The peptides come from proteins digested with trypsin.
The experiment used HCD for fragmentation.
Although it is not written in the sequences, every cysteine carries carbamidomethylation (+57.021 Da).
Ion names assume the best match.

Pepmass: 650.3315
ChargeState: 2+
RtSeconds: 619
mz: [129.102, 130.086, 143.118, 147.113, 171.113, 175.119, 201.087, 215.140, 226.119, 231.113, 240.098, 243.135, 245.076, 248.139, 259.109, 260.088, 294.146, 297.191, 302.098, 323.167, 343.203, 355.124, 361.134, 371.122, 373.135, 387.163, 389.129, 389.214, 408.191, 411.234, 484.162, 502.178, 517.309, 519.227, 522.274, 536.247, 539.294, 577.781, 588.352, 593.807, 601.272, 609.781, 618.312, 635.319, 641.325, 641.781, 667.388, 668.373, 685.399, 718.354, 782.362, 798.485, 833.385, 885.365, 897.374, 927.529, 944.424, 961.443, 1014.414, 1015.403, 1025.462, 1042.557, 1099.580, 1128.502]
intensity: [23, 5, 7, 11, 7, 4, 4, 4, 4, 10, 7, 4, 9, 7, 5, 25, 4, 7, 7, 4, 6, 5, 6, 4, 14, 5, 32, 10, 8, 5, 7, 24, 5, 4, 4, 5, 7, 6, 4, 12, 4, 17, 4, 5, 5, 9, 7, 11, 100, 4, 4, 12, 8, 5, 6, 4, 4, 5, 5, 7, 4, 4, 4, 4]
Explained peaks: 147.113 [y1+ +K], 389.214 [y3+ +NQ], 517.309 [y4+ +K], 588.352 [y5+ +A], 685.399 [y6+ +P], 343.203 [y6++], 798.485 [y7+ +I], 927.529 [y8+ +E], 1042.557 [y9+ +D], 1099.580 [y10+ +G], 593.807 [y11++ +S], 201.087 [b2+ +(+42.01)-AS], 373.135 [b4+ +GD], 502.178 [b5+ +E], 129.102 [y1-H2O+], 130.086 [y1-NH3+], 668.373 [y6-NH3+], 240.098 [b3-H2O+], 355.124 [b4-H2O+], 641.325 [p-H2O++], 215.140 [int. EI-CO], 243.135 [int. EI], 245.076 [int. DE], 260.088 [int. SGD], 297.191 [int. PAK], 302.098 [int. GDE], 389.129 [int. SGDE], 411.234 [int. PAKN], 539.294 [int. PAKNQ]
Sequence: (+42.01)-ASGDEIPAKNQK
Match confidence: 0.99
Molecular formula: C54H90N16O21 | Error: +1.4 ppm | Explained intensity: 65% | Cleavages seen: 10 of 11 | Order not shown by the fragments: N10-Q11